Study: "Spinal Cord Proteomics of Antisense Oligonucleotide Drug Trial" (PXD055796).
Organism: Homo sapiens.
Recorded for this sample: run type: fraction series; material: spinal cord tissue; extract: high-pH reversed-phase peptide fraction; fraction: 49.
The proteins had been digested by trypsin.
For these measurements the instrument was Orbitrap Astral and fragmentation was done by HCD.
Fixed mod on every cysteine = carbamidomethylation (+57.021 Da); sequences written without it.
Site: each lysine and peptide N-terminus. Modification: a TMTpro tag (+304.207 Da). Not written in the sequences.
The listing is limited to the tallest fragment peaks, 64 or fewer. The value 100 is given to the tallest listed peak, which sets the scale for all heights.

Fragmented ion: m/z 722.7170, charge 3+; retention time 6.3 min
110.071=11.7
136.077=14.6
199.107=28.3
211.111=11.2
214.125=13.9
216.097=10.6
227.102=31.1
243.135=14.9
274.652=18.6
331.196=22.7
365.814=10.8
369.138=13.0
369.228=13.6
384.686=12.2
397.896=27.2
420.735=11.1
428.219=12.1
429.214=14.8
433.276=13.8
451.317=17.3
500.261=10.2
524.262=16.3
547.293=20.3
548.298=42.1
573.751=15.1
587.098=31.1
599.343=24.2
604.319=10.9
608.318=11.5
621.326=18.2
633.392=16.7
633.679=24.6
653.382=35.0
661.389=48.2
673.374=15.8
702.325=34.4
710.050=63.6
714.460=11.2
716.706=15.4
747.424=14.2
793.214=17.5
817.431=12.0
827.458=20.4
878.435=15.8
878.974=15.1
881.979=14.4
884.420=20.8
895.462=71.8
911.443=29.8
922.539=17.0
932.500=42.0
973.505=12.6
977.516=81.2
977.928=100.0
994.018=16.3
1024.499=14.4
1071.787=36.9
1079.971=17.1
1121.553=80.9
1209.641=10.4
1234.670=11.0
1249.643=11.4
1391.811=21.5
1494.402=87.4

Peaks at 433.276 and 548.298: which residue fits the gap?
Observed difference: 115.022. Matching residue: aspartate (D). Residue mass: 115.027.

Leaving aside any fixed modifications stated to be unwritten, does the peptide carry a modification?
None.

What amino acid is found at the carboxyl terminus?
Arginine (R)

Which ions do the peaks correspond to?
* 369.228 = y3
* 433.276 = b1
* 548.298 = b2
* 633.392 = a3
* 661.389 = b3
* 716.706 = prec-H2O^3
* 827.458 = b5-H2O
* 878.435 = y8-NH3
* 895.462 = y8
* 932.500 = b6
* 1024.499 = y9
* 1121.553 = y10

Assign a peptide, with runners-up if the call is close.
QDLPSSLPEPETQAPPR (confidence 99%)

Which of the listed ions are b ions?
b1, b2, b3 and b6.